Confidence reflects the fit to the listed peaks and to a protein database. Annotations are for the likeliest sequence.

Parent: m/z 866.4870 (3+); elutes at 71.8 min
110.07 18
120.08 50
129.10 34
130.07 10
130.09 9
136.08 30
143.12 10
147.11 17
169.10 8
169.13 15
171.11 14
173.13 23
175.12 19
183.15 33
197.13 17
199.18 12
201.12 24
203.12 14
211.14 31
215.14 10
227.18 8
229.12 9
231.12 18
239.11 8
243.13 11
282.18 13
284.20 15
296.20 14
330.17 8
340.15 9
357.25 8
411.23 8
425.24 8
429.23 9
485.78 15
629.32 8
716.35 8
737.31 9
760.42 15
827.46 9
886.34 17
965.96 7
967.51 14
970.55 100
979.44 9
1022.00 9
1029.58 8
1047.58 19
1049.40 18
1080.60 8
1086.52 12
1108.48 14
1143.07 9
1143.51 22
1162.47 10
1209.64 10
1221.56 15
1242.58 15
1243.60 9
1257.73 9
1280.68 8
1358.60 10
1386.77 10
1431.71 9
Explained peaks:
H immonium 110.07
a2 143.12
b2 171.11
y1 175.12
b3 284.20
internal ITD 330.17
y9++ 485.78
y7 760.42
y9 970.55
b10-H2O 1029.58
b10 1047.58
b12 1257.73
b13 1386.77
Match: VAIITDHPVTPIEQLPLC[Carbamidomethyl]AALVAR (90%)
Formula: C117H197N31O33S
Calculated mass: 2596.4411 Da
Mass error: -0.7 ppm
Explained intensity: 27%
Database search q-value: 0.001
Measured neutral mass: 2596.439 Da
Another precursor seems to contribute: MVAPIIEELADEM[Oxidation]AGK (2+), giving y1 147.11, b2 231.12, y7 737.31, y9 979.44, y10 1108.48, y11 1221.56, y13 1431.71

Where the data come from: Peptides were generated by digestion with trypsin. Instrument: Orbitrap Exploris 480, HCD.